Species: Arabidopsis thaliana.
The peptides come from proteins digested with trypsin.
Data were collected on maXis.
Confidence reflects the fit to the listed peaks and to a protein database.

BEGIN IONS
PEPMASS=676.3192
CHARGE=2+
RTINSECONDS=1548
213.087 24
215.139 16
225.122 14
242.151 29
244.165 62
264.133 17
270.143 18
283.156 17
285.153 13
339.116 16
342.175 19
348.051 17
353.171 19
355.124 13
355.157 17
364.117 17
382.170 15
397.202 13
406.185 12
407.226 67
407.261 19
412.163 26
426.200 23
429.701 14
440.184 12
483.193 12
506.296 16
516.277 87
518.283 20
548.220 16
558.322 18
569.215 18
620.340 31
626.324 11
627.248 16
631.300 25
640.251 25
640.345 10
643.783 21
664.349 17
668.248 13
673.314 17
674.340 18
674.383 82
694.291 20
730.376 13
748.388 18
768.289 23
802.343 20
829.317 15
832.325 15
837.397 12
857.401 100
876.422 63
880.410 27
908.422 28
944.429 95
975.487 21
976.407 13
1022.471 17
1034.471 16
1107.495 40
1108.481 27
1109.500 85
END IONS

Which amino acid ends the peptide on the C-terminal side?
That is lysine (K).

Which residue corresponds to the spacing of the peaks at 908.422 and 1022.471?
It works out to 114.049, which fits asparagine (N) (residue mass 114.043).

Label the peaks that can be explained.
* 244.165 = y2
* 407.226 = y3
* 506.296 = y4
* 620.340 = y5
* 748.388 = y6
* 908.422 = y7
* 1022.471 = y8
* 1109.500 = y9
* 1108.481 = b9
* 225.122 = b2-H2O
* 426.200 = b4-H2O
* 829.317 = b7-NH3
* 215.139 = a2
* 342.175 = int(QNV)

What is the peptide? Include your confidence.
#1 ELSNC[+57.0215]QNVYPK (secure)